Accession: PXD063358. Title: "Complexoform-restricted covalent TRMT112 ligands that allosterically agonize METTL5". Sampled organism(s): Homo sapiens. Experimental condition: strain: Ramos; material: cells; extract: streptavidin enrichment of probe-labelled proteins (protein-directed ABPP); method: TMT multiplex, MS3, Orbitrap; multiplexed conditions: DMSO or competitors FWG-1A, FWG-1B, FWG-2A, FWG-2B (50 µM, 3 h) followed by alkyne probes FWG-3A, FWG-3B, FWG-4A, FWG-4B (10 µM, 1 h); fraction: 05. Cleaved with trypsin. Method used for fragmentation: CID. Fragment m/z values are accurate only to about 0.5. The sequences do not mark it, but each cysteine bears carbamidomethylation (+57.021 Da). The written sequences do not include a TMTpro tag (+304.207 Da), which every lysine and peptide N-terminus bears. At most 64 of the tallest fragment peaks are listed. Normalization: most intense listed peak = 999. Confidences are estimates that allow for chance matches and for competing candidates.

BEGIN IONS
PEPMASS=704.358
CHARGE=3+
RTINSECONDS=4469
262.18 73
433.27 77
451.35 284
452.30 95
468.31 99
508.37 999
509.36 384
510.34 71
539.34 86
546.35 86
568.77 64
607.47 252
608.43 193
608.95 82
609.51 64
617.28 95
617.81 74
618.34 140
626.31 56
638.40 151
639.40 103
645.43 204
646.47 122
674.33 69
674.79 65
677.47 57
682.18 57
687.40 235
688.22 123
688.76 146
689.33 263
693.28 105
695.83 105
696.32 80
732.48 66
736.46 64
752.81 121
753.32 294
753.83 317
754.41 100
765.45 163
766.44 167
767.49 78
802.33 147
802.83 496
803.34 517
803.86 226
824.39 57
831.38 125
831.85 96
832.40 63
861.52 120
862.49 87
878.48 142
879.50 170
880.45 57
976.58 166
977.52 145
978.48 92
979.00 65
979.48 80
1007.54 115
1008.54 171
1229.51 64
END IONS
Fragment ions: 508.37: y2 | 802.83: b11²⁺ | 509.36: y2+i | 753.32: b10²⁺ | 451.35: y1 | 607.47: y3 | 638.40: b3 | 688.76: b9²⁺ | 831.38: b12²⁺ | 468.31: b1 | 452.30: y1+i | 539.34: b2 | 736.46: y4 | 824.39: b5 | 677.47: b4-H2O
First choice: YAVGEECDFEVGK 99%
Monoisotopic mass: 2110.0538 Da; Matched intensity: 37%; Backbone bonds with an ion: 8 of 12; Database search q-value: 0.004; Taxon: Homo sapiens